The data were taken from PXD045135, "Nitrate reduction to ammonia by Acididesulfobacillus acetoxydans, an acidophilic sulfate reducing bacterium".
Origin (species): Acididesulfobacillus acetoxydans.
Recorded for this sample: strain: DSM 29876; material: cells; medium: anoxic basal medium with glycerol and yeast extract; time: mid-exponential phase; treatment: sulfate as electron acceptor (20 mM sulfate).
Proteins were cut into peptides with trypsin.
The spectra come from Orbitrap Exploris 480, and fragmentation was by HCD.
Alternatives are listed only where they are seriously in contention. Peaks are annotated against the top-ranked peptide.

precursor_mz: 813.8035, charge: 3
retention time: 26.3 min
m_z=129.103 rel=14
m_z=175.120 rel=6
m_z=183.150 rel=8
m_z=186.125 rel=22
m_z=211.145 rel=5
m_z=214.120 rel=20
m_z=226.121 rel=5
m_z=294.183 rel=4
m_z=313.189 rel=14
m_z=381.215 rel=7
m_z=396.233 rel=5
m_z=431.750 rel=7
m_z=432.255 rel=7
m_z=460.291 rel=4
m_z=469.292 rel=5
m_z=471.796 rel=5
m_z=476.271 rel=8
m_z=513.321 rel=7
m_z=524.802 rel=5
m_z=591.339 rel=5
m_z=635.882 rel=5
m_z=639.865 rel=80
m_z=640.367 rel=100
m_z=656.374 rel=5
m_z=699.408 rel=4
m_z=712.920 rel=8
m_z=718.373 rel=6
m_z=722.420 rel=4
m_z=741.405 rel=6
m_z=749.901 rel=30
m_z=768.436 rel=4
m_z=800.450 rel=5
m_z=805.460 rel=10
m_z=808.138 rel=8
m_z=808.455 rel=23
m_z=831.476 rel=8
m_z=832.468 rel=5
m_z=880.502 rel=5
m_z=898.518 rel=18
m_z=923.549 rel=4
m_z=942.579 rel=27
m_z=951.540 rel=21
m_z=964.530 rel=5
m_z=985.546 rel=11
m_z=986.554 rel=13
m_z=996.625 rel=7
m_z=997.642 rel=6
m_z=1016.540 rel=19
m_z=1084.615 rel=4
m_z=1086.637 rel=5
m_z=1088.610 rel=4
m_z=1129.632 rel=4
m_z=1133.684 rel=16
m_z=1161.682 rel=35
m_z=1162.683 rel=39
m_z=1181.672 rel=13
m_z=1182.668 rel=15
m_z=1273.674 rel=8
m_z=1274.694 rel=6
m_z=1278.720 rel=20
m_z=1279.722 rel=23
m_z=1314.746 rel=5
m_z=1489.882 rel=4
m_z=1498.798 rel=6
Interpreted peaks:
y1	175.120
int(PPV)	294.183
int(ALQ)	313.189
int(PPVS)	381.215
b8-H2O++	396.233
b9-H2O++	431.750
b4	469.292
b10++	476.271
b11++	524.802
y12++	591.339
y13++	639.865
y13++ isotope	640.367
precursor-NH3+++	808.138
b9	880.502
y9	898.518
a10	923.549
b10	951.540
y10	985.546
y11	1084.615
a12	1133.684
b12	1161.682
b12 isotope	1162.683
y12	1181.672
y12 isotope	1182.668
y13	1278.720
y13 isotope	1279.722
Possible peptides:
1. RALQPGVSAAPLPPVSPSAVQAAVR: strong
PTMs: none
Intensity explained: 59%
Bonds covered: 10 of 24
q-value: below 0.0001
Measured neutral mass: 2438.389 Da
Probably mixed in: KRLDSLTKPQGSLGQLEEIATR/3 at m/z 814.13, with y4 460.291, b4 513.321, y6 718.373, b8 942.579, y9 1016.540, y10 1129.632, y12 1273.674, y14 1498.798